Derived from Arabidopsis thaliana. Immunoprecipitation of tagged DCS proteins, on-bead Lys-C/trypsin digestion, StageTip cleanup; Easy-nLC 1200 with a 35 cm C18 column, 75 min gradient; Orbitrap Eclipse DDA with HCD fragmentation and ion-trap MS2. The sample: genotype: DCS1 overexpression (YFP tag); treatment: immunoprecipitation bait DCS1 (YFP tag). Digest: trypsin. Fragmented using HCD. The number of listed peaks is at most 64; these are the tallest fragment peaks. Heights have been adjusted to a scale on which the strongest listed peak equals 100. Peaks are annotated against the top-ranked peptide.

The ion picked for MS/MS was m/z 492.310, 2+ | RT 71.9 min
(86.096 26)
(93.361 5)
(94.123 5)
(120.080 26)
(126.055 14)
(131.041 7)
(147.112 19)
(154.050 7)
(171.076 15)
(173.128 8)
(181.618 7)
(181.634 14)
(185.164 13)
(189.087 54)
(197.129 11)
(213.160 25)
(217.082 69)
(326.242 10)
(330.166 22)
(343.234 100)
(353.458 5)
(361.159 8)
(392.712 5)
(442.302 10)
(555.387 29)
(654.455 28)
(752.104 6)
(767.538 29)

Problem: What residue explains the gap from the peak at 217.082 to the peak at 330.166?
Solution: It works out to 113.084, which fits leucine or isoleucine (L/I) (residue mass 113.084).

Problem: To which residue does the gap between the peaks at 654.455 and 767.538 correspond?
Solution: The observed gap, 113.083, agrees with the residue mass of leucine or isoleucine (L/I), 113.084.

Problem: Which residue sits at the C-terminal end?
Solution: K, lysine.

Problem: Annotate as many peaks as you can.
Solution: imm(L/I) at 86.096, y1 at 147.112, int. LV-CO at 185.164, a2 at 189.087, int. VP at 197.129, int. LV at 213.160, b2 at 217.082, int. LVL at 326.242, b3 at 330.166, y3 at 343.234, y4 at 442.302, y5 at 555.387, y6 at 654.455, y7 at 767.538

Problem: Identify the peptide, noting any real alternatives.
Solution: SELVLVPVK, near certain

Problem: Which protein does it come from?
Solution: Cytochrome P450 71B26 (CYP71B26, Q9LTL0), residues 488 to 496.

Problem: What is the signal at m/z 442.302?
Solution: m/z 442.302 corresponds to y4, i.e. the last 4 residues (VPVK), charge 1+.